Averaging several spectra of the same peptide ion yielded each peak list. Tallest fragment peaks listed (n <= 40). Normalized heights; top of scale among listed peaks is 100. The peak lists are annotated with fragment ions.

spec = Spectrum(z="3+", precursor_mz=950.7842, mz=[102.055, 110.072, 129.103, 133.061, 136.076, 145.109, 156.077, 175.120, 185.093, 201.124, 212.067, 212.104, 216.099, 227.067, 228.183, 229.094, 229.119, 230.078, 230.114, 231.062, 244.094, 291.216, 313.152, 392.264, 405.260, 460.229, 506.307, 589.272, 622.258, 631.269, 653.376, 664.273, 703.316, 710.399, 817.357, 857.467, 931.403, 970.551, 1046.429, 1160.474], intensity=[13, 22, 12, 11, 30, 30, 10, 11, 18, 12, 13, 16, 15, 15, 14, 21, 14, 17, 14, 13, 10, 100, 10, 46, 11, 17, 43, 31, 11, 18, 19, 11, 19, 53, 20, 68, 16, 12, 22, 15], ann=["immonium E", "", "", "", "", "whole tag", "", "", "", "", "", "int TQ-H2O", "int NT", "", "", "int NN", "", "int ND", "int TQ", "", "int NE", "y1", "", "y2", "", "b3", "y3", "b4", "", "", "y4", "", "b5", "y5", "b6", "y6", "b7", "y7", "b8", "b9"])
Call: (+144.10)-SNNENNNDNTTQTTSTIFGFNTK(+144.10) 0.99
PTMs: an iTRAQ 4-plex tag on the N-terminus and an iTRAQ 4-plex tag on K23
Elemental formula: C112[13C]6H184N34[15N]2O46

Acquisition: Organism: Plasmodium falciparum. Fragmentation method: HCD.